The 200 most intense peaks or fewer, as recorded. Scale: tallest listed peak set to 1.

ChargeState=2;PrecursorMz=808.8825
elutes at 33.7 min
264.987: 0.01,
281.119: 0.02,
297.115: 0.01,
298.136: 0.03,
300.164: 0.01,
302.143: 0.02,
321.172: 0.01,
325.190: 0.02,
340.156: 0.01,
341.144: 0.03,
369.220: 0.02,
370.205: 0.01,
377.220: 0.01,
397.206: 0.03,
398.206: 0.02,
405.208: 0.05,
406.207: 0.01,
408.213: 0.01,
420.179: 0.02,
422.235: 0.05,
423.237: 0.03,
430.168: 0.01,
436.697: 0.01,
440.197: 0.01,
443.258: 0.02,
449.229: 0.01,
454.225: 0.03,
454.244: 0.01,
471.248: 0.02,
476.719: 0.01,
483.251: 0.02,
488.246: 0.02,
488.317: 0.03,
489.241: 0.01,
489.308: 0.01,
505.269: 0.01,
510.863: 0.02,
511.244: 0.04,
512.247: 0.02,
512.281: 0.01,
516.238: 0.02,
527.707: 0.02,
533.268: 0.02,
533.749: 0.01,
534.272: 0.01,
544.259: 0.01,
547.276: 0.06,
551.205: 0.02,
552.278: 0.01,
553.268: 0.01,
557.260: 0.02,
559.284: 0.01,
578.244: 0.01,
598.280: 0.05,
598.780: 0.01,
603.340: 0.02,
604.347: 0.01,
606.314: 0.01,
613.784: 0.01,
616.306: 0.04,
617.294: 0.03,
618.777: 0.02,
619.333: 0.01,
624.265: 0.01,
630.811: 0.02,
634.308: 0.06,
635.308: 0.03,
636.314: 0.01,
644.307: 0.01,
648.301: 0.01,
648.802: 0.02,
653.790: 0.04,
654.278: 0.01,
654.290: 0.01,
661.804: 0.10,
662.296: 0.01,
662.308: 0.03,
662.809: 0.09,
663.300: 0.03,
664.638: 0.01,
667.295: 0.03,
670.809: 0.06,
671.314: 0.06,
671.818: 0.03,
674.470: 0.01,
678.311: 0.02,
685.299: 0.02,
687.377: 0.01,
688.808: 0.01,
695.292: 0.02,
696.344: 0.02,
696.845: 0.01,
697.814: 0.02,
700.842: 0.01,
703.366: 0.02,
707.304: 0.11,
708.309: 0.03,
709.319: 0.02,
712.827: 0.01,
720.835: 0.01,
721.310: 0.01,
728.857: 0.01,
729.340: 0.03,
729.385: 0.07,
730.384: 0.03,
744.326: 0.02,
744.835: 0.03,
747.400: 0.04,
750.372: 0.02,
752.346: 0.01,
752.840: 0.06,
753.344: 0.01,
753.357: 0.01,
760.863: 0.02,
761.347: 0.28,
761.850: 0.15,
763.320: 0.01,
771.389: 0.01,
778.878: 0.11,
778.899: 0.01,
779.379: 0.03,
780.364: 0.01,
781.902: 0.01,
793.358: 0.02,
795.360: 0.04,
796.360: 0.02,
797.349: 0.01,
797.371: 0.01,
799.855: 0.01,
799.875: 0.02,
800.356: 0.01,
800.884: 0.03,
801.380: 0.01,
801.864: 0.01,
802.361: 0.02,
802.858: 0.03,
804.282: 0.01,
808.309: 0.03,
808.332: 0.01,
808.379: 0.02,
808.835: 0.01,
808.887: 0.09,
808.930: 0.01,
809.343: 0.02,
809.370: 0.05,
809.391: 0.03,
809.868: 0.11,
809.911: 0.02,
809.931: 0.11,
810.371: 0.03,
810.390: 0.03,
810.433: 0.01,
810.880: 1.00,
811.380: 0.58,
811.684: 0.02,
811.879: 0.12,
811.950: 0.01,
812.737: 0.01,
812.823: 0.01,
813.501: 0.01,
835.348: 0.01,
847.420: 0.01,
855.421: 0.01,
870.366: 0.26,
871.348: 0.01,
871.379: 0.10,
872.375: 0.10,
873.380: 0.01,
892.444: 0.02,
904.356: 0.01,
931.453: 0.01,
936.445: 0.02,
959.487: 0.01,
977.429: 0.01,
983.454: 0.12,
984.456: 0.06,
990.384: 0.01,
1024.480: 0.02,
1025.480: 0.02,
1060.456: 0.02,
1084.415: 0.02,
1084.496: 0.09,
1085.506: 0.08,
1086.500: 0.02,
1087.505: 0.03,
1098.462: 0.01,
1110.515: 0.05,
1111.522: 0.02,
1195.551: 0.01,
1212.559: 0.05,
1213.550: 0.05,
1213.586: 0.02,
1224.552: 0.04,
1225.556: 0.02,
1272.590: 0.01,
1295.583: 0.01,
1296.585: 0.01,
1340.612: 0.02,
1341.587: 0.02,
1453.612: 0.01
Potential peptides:
1. LYQQTIYC(cam)DISGR [very high, 99%]
Mods: carbamidomethylation on C8; Chemical formula: C70H109N19O23S; Monoisotopic mass: 1615.7664 Da; Mass error: -9.9 ppm; Bonds covered: 8 of 12; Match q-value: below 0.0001; Neutral mass: 1615.750 Da; Order not shown by the fragments: D9-R13
Assigned peaks:
y3-NH3 302.14
b3 405.21
int. QQTI 471.25
a4 505.27
b4-NH3 516.24
b4 533.27
y9-H2O^2 533.75
b4 isotope 534.27
y5 547.28
a5 606.31
b5-H2O 616.31
b5-NH3 617.29
b5 634.31
b5 isotope 635.31
b5 2nd isotope 636.31
y11-H2O^2 661.80
y11-NH3^2 662.30
y11-H2O^2 isotope 662.31
y11^2 670.81
y11^2 isotope 671.31
y11^2 2nd isotope 671.82
y6 707.30
y6 isotope 708.31
y6 2nd isotope 709.32
b6-H2O 729.39
b6-H2O isotope 730.38
b6 747.40
y12^2 752.35
parent-H2O^2 799.88
parent^2 808.89
y7 870.37
b7-H2O 892.44
y8 983.45
y8 isotope 984.46
y9 1084.50
y9 isotope 1085.51
y9 2nd isotope 1086.50
y10 1212.56
y11 1340.61

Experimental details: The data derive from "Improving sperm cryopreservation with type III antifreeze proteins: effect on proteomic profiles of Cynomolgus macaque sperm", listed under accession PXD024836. Recorded for this sample: organism: Macaca fascicularis; material: sperm. Digest: trypsin. Spectrometer: timsTOF Pro.